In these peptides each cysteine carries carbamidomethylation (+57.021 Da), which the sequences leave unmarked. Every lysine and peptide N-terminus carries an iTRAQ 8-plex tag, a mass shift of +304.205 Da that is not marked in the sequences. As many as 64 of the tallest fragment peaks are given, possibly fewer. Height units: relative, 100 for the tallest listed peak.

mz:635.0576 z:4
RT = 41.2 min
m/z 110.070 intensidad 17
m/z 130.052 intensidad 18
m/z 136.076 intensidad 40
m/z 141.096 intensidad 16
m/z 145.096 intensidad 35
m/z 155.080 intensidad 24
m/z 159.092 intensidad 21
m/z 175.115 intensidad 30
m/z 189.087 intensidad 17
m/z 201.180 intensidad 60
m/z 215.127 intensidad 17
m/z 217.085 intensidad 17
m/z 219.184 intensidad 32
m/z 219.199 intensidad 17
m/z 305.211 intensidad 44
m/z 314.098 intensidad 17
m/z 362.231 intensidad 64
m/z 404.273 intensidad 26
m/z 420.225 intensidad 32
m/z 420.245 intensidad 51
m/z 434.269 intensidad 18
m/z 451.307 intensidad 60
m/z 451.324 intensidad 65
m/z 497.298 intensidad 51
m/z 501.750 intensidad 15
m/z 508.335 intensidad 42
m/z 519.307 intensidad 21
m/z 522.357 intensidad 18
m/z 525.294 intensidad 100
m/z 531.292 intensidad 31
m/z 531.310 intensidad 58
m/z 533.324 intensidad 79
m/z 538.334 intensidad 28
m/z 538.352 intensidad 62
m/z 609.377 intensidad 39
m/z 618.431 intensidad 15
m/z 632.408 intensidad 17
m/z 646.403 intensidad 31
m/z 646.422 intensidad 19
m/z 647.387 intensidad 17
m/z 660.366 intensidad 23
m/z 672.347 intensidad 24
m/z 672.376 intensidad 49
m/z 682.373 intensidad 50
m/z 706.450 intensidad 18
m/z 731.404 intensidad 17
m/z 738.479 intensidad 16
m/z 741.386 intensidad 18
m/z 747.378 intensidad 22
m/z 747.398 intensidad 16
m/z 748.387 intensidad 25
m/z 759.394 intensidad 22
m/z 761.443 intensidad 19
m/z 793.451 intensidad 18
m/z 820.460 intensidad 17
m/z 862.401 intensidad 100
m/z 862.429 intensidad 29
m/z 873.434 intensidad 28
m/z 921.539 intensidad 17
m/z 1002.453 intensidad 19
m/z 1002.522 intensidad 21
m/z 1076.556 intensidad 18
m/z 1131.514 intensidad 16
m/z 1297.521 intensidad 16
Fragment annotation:
imm(Y)	136.076
imm(W)	159.092
y1	175.115
whole tag	305.211
b1	362.231
a2	497.298
b2	525.294
y4	531.310
b3	672.376
a4	731.404
b4-H2O	741.386
y6	747.378
b4	759.394
y7	862.401
b5	873.434
b7	1131.514
Suggested sequence: GYFSNEEATASTLDSEGWLR (prob. 99%)
Chemical formula: C104[13C]7H165N28[15N]O39
Calculated mass: 2536.2025 Da
Bond coverage: 10 of 19
Observed mass: 2536.201 Da
Order not fixed by the main ion series: A8-L13, S15-E16, G17-L19

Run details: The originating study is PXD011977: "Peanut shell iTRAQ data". Organism: Arachis hypogaea. Sample conditions: run type: fraction series; material: shell; extract: high-pH reversed-phase peptide fraction; itraq channels: mixed treatment conditions. Protease used: trypsin. Tandem mass spectra were obtained on TripleTOF 5600.